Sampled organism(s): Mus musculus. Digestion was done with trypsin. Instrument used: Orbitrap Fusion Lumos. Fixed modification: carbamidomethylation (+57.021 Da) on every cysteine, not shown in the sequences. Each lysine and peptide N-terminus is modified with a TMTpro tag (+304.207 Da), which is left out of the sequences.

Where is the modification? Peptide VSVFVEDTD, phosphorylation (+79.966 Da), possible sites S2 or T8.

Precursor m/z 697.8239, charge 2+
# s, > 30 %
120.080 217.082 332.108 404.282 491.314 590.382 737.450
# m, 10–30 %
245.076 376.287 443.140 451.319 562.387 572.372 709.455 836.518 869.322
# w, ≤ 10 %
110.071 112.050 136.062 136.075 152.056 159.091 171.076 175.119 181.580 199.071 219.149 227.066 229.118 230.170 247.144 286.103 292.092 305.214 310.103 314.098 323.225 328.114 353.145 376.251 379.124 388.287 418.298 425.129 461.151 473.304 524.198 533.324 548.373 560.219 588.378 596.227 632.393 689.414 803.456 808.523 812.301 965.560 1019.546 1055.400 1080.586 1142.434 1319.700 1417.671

The assignment to T8 agrees with b2+ at 491.314, b3+ at 590.382 and b4+ at 737.450, while the assignment to S2 does not. T8 bears the modification, and the peptide is VSVFVEDT(+79.97)D.

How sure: 99%
Identified fragments:
120.080  F immonium
217.082  y2-H3PO4+
219.149  internal VF-CO
227.066  internal ED-H2O
229.118  internal VE
245.076  internal ED
247.144  internal VF
305.214  cleaved tag
332.108  y3-H3PO4+
376.287  a1+
404.282  b1+
461.151  y4-H3PO4+
473.304  b2-H2O+
491.314  b2+
560.219  y5-H3PO4+
562.387  a3+
572.372  b3-H2O+
590.382  b3+
709.455  a4+
737.450  b4+
808.523  a5+
836.518  b5+
965.560  b6+
1080.586  b7+